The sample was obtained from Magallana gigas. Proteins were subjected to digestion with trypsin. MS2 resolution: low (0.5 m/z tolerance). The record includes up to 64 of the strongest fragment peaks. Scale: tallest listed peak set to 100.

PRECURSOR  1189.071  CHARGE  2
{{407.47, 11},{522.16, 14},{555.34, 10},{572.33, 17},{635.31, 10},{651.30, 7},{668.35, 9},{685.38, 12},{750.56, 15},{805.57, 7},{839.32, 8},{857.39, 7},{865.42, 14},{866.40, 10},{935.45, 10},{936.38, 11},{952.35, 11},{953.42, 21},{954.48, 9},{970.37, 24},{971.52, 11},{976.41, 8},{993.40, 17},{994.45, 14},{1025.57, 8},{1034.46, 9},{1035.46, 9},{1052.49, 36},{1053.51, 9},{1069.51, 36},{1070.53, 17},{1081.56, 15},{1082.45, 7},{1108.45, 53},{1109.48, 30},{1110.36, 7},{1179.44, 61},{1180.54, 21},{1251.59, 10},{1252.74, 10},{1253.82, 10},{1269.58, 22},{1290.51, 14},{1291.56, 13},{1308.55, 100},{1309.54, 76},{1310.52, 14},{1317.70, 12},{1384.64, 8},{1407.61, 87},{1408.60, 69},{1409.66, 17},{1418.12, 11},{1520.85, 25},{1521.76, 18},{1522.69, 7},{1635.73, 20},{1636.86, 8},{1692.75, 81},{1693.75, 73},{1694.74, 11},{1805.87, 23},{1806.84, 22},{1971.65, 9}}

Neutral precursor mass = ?
Applying (m/z − 1.00728) × 2 yields 2376.127 Da.

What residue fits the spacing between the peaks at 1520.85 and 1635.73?
The two peaks differ by 114.88; this matches aspartate (D), residue mass 115.03.

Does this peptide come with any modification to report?
No, nothing to report.

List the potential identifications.
- TNLNEIGDIVEADQDDLDFLK	very high, 99%

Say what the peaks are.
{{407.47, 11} n/a,{522.16, 14} y4,{555.34, 10} b5-NH3,{572.33, 17} b5,{635.31, 10} y5,{651.30, 7} n/a,{668.35, 9} b6-NH3,{685.38, 12} b6,{750.56, 15} y6,{805.57, 7} n/a,{839.32, 8} b8-H2O,{857.39, 7} b8,{865.42, 14} y7,{866.40, 10} n/a,{935.45, 10} n/a,{936.38, 11} n/a,{952.35, 11} b9-H2O,{953.42, 21} b9-NH3,{954.48, 9} b9-NH3 M+1,{970.37, 24} b9,{971.52, 11} b9 M+1,{976.41, 8} y8-NH3,{993.40, 17} y8,{994.45, 14} n/a,{1025.57, 8} n/a,{1034.46, 9} n/a,{1035.46, 9} n/a,{1052.49, 36} b10-NH3,{1053.51, 9} b10-NH3 M+1,{1069.51, 36} b10,{1070.53, 17} b10 M+1,{1081.56, 15} y19^2+,{1082.45, 7} n/a,{1108.45, 53} y9,{1109.48, 30} y9 M+1,{1110.36, 7} n/a,{1179.44, 61} y10,{1180.54, 21} n/a,{1251.59, 10} b12-H2O,{1252.74, 10} n/a,{1253.82, 10} n/a,{1269.58, 22} b12,{1290.51, 14} y11-H2O,{1291.56, 13} n/a,{1308.55, 100} y11,{1309.54, 76} y11 M+1,{1310.52, 14} n/a,{1317.70, 12} n/a,{1384.64, 8} b13,{1407.61, 87} y12,{1408.60, 69} y12 M+1,{1409.66, 17} n/a,{1418.12, 11} n/a,{1520.85, 25} y13,{1521.76, 18} y13 M+1,{1522.69, 7} n/a,{1635.73, 20} y14,{1636.86, 8} y14 M+1,{1692.75, 81} y15,{1693.75, 73} y15 M+1,{1694.74, 11} n/a,{1805.87, 23} y16,{1806.84, 22} y16 M+1,{1971.65, 9} n/a}

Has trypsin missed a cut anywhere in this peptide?
None were missed.

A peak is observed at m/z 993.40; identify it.
m/z 993.40 represents y8, namely the last 8 residues (QDDLDFLK), charge 1+.

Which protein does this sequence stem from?
MAGUK p55 subfamily member 2 (CGI_10022462, K1R4J0), residues 281 to 301 (other genes whose proteins hold it: 1).